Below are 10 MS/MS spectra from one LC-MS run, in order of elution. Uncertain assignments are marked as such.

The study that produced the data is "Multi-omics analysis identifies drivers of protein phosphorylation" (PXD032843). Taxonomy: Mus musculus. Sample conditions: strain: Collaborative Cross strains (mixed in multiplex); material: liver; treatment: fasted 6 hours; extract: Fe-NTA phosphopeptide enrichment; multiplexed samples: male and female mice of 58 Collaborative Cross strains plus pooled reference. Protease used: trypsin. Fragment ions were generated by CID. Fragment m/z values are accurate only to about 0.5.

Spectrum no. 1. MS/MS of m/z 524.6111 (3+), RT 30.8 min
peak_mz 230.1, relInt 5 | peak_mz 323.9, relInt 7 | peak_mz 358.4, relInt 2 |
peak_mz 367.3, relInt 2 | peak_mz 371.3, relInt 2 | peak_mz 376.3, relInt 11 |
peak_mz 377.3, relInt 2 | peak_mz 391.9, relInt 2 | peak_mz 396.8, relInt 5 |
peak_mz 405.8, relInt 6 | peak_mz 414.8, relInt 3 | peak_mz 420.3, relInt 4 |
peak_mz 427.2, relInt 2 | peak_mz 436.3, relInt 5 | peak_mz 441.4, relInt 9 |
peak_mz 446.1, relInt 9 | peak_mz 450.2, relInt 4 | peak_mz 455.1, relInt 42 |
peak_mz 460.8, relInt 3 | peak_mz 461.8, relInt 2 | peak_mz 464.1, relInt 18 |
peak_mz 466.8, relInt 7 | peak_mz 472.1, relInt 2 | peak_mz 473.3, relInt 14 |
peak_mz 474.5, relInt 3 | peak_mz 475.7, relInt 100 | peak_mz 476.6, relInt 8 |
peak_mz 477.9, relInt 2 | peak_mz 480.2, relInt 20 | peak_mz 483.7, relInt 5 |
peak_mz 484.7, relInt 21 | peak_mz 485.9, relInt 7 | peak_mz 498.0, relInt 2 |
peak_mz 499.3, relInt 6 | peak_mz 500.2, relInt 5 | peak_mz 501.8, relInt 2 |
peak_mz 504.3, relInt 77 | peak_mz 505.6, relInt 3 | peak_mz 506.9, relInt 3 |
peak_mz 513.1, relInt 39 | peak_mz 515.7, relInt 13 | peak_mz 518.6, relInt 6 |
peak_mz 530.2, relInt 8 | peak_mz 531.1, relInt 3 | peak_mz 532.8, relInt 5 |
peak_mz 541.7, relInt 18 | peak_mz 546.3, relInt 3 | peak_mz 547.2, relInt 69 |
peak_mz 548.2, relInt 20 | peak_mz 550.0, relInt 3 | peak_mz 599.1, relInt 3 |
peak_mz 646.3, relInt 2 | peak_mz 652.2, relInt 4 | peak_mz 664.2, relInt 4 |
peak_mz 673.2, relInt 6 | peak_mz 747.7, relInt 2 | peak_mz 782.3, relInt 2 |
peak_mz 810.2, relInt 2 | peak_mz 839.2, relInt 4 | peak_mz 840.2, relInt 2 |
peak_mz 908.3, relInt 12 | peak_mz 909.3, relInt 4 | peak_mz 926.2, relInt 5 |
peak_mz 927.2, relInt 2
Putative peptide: [+229.1629]-QSS[+79.9663]LGGSVGNK[+229.1629] (prob. 55%) or [+229.1629]-QS[+79.9663]SLGGSVGNK[+229.1629] (prob. 40%)
Measured neutral mass: 1570.811 Da
Annotated peaks, taking the likeliest candidate:
  371.3 b6-H3PO4++
  376.3 y1
  377.3 y1 isotope
  427.2 b2-H2O
  455.1 b7-H2O++
  464.1 b7++ or b8-H3PO4++
  473.3 y2-NH3
  504.3 b8-H2O++
  513.1 b8++
  515.7 y9-H3PO4++
  530.2 y3-NH3
  531.1 y3-NH3 isotope
  541.7 b9++
  547.2 y3
  548.2 y3 isotope
  646.3 y4
  782.3 b5

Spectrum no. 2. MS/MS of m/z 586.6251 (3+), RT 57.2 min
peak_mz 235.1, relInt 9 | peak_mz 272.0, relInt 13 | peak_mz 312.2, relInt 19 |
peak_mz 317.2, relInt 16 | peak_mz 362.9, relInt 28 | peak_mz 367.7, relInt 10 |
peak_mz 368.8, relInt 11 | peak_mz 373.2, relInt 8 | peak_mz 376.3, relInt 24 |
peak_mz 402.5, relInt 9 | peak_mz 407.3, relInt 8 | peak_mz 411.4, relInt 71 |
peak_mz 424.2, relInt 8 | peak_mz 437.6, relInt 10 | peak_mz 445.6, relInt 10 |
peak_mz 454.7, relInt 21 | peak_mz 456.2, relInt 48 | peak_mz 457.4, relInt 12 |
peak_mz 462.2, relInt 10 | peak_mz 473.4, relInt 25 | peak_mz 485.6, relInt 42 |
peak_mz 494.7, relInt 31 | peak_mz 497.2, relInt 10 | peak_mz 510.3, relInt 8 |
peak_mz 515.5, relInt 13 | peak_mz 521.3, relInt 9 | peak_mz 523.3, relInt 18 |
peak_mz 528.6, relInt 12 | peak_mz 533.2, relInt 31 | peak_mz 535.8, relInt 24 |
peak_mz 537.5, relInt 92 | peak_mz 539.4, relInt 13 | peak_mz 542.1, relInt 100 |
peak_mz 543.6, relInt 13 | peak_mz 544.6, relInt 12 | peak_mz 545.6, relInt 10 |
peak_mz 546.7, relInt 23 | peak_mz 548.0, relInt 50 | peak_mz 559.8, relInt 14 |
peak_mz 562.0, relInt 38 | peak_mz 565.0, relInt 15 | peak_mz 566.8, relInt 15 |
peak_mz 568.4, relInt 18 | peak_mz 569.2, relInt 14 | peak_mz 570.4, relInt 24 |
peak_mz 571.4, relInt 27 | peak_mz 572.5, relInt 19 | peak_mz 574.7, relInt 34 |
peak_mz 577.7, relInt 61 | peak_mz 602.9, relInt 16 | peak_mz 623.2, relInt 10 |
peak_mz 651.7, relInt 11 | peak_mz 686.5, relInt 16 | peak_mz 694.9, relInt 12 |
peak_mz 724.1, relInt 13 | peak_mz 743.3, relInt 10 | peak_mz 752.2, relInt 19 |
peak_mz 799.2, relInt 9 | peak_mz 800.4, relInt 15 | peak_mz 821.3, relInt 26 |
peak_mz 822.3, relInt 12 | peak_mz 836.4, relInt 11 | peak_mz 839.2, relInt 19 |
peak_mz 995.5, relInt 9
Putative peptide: [+229.1629]-SPASPTS[+79.9663]PHMPALR (prob. 85%) or [+229.1629]-SPASPT[+79.9663]SPHMPALR (prob. 10%)
Cleavages seen: 4 of 13 | Measured neutral mass: 1756.853 Da | Residues the ladder does not order: P2-T6, P8-M10, P11-R14
Annotated peaks, taking the likeliest candidate:
  317.2 b1
  411.4 y7++
  456.2 y4
  494.7 y8++
  537.5 b9-H3PO4++
  570.4 y5-NH3
  602.9 b10-H3PO4++

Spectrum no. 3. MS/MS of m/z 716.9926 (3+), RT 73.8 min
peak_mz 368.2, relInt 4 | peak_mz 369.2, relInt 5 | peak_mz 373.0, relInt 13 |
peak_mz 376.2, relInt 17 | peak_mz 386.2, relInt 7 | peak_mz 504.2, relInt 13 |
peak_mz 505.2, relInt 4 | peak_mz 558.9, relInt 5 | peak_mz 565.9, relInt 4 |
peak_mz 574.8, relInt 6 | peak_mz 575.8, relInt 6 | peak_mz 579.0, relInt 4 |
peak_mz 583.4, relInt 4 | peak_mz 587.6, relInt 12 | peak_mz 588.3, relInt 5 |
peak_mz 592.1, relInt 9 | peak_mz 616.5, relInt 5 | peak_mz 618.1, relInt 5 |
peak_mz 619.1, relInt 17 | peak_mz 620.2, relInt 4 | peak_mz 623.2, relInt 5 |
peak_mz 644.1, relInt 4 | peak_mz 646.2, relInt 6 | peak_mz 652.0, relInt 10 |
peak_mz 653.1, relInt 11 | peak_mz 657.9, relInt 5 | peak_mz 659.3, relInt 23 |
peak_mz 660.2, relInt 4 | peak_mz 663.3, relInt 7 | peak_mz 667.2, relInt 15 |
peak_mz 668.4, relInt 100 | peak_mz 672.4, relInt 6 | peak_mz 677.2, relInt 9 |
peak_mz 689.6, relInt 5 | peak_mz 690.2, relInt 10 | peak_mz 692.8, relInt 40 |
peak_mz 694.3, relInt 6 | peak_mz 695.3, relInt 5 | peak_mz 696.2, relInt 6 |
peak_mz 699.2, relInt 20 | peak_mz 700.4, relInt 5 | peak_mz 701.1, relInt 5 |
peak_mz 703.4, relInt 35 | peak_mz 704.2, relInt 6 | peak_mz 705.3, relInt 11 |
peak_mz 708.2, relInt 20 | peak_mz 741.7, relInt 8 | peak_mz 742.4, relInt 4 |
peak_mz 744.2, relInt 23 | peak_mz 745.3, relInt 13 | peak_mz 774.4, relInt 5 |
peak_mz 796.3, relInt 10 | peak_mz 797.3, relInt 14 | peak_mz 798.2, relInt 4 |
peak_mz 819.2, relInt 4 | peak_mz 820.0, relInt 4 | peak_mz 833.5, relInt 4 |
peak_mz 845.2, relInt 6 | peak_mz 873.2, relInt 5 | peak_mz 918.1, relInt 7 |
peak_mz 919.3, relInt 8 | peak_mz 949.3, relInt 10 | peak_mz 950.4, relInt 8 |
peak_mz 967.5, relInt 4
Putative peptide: [+229.1629]-DPTGC[+57.0215]LNEGMTPPT[+79.9663]PPR (prob. 90%)
Cleavages seen: 4 of 16 | Measured neutral mass: 2147.956 Da | Residues the ladder does not order: D1-G9, P12-T14, P15-R17
Annotated peaks:
  369.2 y3
  587.6 b9++
  653.1 b10++
  703.4 b11++
  744.2 y6
  745.3 y6 isotope

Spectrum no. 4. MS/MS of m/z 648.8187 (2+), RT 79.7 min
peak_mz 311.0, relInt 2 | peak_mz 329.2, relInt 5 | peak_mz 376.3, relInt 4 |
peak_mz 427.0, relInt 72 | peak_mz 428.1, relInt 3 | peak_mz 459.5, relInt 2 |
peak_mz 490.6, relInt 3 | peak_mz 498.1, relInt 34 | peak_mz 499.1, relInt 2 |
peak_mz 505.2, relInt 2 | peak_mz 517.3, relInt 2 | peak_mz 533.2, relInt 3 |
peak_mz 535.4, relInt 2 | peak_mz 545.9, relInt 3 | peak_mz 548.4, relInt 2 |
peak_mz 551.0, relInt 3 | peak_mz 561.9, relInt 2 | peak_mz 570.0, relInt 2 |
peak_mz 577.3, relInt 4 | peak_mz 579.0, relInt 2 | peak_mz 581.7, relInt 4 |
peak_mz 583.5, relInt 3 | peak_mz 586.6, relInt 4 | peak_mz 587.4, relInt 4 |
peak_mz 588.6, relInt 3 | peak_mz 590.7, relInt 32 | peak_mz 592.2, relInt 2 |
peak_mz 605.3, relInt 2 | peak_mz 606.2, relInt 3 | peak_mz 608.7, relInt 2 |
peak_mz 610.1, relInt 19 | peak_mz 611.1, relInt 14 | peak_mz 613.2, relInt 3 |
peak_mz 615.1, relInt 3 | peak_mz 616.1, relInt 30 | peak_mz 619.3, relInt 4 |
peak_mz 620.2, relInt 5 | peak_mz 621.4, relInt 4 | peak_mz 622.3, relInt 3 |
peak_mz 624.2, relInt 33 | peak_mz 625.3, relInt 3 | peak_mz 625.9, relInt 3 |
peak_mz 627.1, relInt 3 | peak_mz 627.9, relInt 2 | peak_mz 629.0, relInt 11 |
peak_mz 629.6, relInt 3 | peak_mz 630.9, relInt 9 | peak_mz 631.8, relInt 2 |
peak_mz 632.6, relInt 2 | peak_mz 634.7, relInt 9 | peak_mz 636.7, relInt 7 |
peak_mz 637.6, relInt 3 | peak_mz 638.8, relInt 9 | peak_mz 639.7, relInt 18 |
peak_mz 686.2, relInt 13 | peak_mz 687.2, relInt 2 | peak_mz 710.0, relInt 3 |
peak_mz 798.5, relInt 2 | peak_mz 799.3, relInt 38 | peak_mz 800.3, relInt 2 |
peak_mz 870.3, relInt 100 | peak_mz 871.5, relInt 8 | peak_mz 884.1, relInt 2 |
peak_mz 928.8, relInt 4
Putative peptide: [+229.1629]-EDLVLAPSS[+79.9663]G (prob. 55%) or [+229.1629]-EDLVLAPS[+79.9663]SG (prob. 30%)
Measured neutral mass: 1295.623 Da
Annotated peaks, taking the likeliest candidate:
  329.2 y4-H3PO4
  427.0 y4
  428.1 y4 isotope
  498.1 y5
  499.1 y5 isotope
  639.7 prec-H2O++
  686.2 b4
  687.2 b4 isotope
  799.3 b5
  800.3 b5 isotope
  870.3 b6
  871.5 b6 isotope

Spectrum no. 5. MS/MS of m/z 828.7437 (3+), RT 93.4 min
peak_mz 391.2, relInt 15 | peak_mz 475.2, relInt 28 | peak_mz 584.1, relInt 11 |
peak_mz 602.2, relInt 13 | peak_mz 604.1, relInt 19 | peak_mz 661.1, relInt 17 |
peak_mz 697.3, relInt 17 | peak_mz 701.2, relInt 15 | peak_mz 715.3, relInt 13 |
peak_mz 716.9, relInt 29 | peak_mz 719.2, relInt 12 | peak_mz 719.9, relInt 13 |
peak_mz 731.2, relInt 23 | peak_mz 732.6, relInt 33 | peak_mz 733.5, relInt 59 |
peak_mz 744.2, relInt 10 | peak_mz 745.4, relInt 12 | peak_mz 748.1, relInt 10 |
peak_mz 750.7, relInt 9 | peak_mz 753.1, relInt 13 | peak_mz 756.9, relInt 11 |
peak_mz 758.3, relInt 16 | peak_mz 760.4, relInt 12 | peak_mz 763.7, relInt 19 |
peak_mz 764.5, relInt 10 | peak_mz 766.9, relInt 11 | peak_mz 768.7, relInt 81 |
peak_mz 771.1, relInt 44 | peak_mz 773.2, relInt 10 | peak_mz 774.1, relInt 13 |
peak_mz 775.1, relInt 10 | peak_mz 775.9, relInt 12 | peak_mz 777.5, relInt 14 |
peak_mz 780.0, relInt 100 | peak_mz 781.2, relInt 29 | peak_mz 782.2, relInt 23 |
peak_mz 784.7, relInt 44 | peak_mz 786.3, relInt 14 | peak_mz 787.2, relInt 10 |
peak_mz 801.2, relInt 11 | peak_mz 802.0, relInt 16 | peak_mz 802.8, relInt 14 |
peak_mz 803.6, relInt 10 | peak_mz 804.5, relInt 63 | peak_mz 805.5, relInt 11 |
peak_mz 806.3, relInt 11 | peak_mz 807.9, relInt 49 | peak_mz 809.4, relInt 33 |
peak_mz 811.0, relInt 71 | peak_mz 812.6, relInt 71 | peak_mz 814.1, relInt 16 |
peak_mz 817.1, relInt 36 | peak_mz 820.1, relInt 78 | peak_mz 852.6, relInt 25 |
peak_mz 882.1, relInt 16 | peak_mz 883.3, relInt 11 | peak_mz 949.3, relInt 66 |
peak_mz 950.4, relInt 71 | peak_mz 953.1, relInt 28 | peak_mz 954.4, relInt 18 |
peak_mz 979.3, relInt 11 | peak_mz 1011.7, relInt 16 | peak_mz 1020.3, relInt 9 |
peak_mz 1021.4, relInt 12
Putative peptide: [+229.1629]-GS[+79.9663]FPLAASGPAQAAPAPPPEDAR (prob. 50%) or [+229.1629]-GSFPLAAS[+79.9663]GPAQAAPAPPPEDAR (prob. 40%)
Measured neutral mass: 2483.209 Da
Annotated peaks, taking the likeliest candidate:
  697.3 b12++
  719.2 b14-H3PO4++
  732.6 b13++
  768.7 b14++
  802.0 y17++
  807.9 b15-H2O++
  811.0 b5
  817.1 b15++
  949.3 y9
  1020.3 y10

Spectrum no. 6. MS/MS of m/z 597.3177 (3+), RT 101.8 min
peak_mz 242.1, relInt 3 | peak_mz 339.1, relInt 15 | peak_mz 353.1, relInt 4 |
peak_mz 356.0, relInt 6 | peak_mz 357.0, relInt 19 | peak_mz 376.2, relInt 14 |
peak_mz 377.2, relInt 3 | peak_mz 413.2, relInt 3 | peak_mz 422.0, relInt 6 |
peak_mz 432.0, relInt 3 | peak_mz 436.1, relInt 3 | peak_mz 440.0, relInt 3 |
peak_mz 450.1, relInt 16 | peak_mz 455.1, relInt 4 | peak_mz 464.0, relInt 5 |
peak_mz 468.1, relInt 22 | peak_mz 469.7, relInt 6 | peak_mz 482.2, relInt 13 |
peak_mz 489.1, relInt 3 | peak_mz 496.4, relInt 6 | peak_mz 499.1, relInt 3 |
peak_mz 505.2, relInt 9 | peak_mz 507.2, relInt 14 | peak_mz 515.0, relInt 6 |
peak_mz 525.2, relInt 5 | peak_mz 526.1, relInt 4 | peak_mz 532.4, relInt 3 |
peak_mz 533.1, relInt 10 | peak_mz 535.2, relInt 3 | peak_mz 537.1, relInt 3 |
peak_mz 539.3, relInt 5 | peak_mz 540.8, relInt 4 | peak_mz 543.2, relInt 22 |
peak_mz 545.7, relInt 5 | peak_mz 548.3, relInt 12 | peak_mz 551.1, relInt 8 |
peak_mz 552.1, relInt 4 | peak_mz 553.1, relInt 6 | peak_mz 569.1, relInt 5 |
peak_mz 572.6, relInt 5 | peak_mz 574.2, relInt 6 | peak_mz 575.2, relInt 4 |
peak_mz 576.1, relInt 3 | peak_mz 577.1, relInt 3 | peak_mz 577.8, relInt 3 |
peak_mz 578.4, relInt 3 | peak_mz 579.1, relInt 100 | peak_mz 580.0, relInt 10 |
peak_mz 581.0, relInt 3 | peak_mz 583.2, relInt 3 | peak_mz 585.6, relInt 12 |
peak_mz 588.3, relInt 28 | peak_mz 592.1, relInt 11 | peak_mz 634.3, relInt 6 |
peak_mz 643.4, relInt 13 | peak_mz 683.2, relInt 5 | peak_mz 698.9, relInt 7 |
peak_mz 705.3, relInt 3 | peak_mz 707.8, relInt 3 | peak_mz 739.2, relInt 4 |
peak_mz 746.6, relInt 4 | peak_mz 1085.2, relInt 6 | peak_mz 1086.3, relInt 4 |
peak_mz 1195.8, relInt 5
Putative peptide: [+229.1629]-VSPY[+79.9663]SLEISEK[+229.1629] (prob. 35%) or [+229.1629]-VS[+79.9663]PYSLEISEK[+229.1629] (prob. 30%) or [+229.1629]-VSPYS[+79.9663]LEISEK[+229.1629] (prob. 25%)
Measured neutral mass: 1788.931 Da
Annotated peaks, taking the likeliest candidate:
  376.2 y1
  377.2 y1 isotope
  422.0 b5++
  505.2 y2
  543.2 b7++
  574.2 y3-H2O
  592.1 y3
  643.4 b9++
  705.3 y4
  707.8 b10++
  1085.2 b7
  1086.3 b7 isotope

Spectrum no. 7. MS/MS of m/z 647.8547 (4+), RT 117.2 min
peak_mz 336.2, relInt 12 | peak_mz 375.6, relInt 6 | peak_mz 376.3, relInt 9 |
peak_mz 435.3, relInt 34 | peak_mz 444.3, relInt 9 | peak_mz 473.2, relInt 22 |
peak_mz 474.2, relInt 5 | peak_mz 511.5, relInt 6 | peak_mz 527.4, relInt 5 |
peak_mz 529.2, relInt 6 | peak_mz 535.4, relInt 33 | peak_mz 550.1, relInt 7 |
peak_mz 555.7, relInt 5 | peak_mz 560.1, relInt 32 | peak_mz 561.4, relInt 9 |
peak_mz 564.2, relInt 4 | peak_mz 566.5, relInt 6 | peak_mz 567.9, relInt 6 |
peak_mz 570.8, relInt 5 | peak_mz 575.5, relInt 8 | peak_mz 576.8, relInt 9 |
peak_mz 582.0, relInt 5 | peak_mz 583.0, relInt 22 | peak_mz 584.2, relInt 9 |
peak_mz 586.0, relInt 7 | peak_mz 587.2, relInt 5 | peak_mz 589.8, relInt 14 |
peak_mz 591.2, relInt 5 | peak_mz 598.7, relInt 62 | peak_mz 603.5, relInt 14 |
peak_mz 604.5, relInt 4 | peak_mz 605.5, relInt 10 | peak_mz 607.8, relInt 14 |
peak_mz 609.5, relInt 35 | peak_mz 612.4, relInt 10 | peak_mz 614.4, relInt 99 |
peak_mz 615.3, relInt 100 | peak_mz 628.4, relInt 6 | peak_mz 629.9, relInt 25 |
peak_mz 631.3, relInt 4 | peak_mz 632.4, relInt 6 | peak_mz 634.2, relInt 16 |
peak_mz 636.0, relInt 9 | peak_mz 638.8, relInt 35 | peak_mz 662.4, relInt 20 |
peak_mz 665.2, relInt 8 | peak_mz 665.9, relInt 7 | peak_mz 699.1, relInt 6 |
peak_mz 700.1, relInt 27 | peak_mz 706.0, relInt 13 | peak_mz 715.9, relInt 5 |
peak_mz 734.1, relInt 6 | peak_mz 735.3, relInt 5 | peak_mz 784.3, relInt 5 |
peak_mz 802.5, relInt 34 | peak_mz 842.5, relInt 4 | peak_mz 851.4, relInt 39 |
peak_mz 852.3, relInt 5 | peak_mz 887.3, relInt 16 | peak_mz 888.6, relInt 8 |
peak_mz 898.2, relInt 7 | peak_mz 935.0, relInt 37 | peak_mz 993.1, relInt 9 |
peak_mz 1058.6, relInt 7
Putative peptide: [+229.1629]-TAPVTSTPSSTPIPALS[+79.9663]PPTK[+229.1629] (prob. 95%)
Cleavages seen: 4 of 20 | Measured neutral mass: 2587.390 Da | Residues the ladder does not order: T1-T7, P8-S10, P12-T20
Annotated peaks:
  376.3 y1
  511.5 y8-H3PO4++
  567.9 y9-H3PO4++
  665.2 y10++
  715.9 y11++
  802.5 y14-H3PO4++ or y13++
  851.4 y14++

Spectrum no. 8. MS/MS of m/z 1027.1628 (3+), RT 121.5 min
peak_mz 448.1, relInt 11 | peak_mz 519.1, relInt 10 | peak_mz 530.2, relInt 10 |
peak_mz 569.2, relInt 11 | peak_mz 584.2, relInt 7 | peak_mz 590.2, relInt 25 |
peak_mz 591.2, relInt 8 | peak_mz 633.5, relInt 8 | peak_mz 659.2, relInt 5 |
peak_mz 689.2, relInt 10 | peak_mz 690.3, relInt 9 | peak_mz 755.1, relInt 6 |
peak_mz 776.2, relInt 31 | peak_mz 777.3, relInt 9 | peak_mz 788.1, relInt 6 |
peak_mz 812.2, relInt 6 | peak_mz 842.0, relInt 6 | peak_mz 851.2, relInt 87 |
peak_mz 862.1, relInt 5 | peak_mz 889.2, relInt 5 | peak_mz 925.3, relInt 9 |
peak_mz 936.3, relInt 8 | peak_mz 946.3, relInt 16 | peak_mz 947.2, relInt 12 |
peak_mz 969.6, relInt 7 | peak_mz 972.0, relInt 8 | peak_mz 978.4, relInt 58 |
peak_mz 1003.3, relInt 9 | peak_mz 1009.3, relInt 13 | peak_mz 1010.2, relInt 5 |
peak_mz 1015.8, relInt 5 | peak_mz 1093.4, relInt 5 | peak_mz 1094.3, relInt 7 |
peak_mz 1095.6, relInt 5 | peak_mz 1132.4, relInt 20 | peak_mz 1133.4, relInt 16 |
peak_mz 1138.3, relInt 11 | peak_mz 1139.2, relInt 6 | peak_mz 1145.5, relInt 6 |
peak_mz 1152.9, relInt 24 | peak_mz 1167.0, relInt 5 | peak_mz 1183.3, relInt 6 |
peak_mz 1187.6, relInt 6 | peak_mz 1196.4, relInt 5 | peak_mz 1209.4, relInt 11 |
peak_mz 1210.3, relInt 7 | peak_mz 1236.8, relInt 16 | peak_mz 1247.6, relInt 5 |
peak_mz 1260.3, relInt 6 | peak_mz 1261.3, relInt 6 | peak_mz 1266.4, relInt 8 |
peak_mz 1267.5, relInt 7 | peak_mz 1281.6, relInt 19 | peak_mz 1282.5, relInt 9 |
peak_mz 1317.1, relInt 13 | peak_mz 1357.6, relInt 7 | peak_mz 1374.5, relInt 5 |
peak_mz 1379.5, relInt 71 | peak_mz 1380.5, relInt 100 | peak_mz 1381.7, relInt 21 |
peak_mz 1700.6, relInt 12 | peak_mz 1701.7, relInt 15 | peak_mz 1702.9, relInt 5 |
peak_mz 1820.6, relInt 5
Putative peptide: [+229.1629]-VEGS[+79.9663]PTEEAGLPTELQGEGLSVAASEGR (prob. 90%) or [+229.1629]-VEGSPT[+79.9663]EEAGLPTELQGEGLSVAASEGR (prob. 5%)
Cleavages seen: 15 of 27 | Measured neutral mass: 3078.467 Da | Residues the ladder does not order: V1-E7, P12-L15, S25-R28
Annotated peaks, taking the likeliest candidate:
  448.1 y4
  519.1 y5
  584.2 b4-H3PO4
  590.2 y6
  591.2 y6 isotope
  689.2 y7
  776.2 y8
  777.3 y8 isotope
  851.2 y17++
  889.2 y9
  925.3 b16-H3PO4++
  936.3 y19++
  946.3 y10
  947.2 y10 isotope
  1003.3 b17++
  1009.3 b7
  1010.2 b7 isotope
  1132.4 y12
  1133.4 y12 isotope
  1138.3 b8
  1139.2 b8 isotope
  1152.9 b20++
  1209.4 b9
  1210.3 b9 isotope
  1260.3 y13
  1261.3 y13 isotope
  1266.4 b10
  1281.6 b11-H3PO4 or b23++
  1317.1 b24++
  1379.5 b11
  1700.6 y17
  1701.7 y17 isotope

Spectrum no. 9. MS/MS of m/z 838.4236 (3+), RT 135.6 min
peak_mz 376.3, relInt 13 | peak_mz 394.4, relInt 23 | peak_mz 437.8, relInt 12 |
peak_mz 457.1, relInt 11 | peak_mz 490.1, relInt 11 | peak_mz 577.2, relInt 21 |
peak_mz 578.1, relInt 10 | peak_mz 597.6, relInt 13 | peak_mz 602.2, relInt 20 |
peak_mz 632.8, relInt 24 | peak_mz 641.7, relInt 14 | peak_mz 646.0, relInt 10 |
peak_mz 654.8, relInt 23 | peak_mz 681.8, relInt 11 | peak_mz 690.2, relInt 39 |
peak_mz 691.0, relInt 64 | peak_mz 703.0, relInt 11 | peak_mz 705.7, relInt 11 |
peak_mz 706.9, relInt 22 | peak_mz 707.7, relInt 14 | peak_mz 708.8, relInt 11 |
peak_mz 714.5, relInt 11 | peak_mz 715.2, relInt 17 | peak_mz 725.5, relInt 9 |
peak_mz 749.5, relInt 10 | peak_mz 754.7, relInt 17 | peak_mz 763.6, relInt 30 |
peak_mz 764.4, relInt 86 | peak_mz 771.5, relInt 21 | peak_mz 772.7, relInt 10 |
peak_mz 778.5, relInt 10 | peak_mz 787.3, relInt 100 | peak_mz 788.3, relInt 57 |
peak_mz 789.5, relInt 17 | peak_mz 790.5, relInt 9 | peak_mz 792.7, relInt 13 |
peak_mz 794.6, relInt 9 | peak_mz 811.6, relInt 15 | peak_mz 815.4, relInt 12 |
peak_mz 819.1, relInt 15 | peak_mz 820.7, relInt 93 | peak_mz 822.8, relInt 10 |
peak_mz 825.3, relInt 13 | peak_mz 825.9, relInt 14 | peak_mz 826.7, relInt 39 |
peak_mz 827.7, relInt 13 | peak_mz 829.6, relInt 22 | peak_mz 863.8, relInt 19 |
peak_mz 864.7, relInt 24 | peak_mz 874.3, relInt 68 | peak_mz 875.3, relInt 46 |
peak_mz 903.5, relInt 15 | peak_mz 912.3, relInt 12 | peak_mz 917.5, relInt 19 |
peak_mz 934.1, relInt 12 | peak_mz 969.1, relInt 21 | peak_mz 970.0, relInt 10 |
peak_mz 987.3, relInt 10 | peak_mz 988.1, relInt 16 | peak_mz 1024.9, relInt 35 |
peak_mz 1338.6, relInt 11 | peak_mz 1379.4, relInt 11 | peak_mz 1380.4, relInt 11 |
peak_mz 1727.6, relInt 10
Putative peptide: [+229.1629]-ASS[+79.9663]PGPQMQDAFLSPLSNK[+229.1629] (prob. 80%) or [+229.1629]-AS[+79.9663]SPGPQMQDAFLSPLSNK[+229.1629] (prob. 20%)
Measured neutral mass: 2512.249 Da
Annotated peaks, taking the likeliest candidate:
  376.3 y1
  437.8 y6++
  457.1 b3-H3PO4
  490.1 y2
  577.2 y3
  578.1 y3 isotope
  597.6 b9++
  654.8 b10++
  690.2 y4 or b11++
  754.7 b12-H2O++
  763.6 b12++
  771.5 b13-H3PO4++
  787.3 y5
  788.3 y5 isotope
  820.7 b13++
  863.8 b14++
  874.3 y6
  875.3 y6 isotope
  912.3 b15++
  934.1 b7
  969.1 b16++
  987.3 y7
  1379.4 b11
  1380.4 b11 isotope

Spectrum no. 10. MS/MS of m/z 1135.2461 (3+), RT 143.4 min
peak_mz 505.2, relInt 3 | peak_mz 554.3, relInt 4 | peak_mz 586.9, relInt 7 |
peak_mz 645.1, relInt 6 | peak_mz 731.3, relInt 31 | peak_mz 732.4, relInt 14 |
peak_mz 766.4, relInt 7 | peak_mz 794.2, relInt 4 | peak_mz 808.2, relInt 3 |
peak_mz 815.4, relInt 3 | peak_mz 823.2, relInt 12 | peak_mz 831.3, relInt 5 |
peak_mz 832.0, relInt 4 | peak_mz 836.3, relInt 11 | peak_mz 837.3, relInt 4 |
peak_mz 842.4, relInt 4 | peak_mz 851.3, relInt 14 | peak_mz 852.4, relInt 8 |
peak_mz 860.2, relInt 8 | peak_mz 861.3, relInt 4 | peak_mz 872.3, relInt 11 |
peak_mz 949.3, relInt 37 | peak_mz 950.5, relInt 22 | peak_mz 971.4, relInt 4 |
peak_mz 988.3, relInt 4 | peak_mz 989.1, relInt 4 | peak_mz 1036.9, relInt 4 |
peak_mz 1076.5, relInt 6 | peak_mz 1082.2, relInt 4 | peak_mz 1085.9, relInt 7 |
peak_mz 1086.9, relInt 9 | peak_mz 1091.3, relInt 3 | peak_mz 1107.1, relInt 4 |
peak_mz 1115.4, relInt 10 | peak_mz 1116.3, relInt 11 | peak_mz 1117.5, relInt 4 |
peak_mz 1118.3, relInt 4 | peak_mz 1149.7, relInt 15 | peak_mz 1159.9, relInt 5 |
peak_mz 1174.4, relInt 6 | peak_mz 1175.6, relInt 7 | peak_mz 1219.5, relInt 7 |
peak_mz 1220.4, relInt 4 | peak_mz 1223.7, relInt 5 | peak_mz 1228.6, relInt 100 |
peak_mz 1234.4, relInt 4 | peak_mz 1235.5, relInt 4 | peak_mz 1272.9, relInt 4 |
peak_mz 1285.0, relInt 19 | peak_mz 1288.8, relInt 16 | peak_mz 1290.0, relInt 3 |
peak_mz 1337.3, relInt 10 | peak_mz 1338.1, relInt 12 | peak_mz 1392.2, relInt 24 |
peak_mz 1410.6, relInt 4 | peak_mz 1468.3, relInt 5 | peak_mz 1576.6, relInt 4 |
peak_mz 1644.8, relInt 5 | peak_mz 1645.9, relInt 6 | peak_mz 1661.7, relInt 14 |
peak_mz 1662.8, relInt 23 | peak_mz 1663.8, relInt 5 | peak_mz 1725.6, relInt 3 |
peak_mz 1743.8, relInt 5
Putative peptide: [+229.1629]-RVS[+79.9663]AILPGAPDNELPSNEVFQEPEEK[+229.1629] (prob. 99%)
Cleavages seen: 10 of 25 | Measured neutral mass: 3402.716 Da | Residues the ladder does not order: R1-I5, P7-A9, P10-E13, P15-E18, V19-F20, P23-E24, E25-K26
Annotated peaks:
  505.2 y2
  554.3 b3-H3PO4
  731.3 y4
  732.4 y4 isotope
  766.4 b13-H3PO4++
  815.4 b13++
  823.2 b14-H3PO4++
  831.3 y12++
  836.3 b5
  837.3 b5 isotope
  851.3 b6-H3PO4
  852.4 b6-H3PO4 isotope
  860.2 y5
  861.3 y5 isotope
  872.3 b14++
  949.3 b6
  950.5 b6 isotope
  971.4 y6-NH3
  988.3 y6
  1036.9 b18-H3PO4++
  1076.5 b9-H3PO4
  1115.4 y17++
  1117.5 y7-H2O
  1159.9 b20-H3PO4++
  1174.4 b9
  1223.7 b21-H3PO4++
  1228.6 y20++
  1234.4 y8
  1285.0 y21++
  1337.3 b22++
  1644.8 b14-H3PO4
  1661.7 y12